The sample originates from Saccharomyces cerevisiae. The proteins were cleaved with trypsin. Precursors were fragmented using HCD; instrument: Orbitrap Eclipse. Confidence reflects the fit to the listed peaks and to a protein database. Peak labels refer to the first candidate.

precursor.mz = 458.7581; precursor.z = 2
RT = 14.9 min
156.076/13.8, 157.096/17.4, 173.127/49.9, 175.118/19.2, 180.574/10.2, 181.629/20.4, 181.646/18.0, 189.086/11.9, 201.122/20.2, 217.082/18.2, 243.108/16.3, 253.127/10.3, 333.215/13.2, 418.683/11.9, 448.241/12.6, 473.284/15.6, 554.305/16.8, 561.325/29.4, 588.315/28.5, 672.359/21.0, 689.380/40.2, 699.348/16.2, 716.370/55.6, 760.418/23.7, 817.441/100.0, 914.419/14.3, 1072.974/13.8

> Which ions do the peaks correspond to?
333.215 -> y3 +SVK | 448.241 -> y4 +D | 561.325 -> y5 +L | 689.380 -> y6 +Q | 760.418 -> y7 +A | 817.441 -> y8 +G | 157.096 -> b2 +VG | 672.359 -> y6-NH3

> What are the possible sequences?
VGAQLDSVK
Estimated probability: 0.99